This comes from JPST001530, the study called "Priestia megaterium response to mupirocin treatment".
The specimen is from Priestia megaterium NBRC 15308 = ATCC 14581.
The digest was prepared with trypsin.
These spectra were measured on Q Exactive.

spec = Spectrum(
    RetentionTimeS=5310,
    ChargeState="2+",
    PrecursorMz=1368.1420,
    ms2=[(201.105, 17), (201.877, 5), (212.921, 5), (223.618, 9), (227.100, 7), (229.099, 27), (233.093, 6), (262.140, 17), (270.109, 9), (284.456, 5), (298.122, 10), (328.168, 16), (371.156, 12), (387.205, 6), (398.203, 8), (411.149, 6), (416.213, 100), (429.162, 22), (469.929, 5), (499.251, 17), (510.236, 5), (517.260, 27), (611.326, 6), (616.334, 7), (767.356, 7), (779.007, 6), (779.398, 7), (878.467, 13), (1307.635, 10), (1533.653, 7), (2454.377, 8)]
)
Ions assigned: 262.140 -> y2 | 416.213 -> y4 | 517.260 -> y5 | 616.334 -> y6 | 779.398 -> y7 | 878.467 -> y8 | 398.203 -> y4-H2O | 499.251 -> y5-H2O | 611.326 -> b6-H2O | 201.105 -> int(PM-CO) | 229.099 -> int(PM) | 270.109 -> int(PGD) | 328.168 -> int(PMV) | 371.156 -> int(TPGD) | 429.162 -> int(PESD)
Sequences that fit:
  ITSPMVGTFYASSSPESDVYVTPGDK (prob. 60%)
Observed mass: 2734.269 Da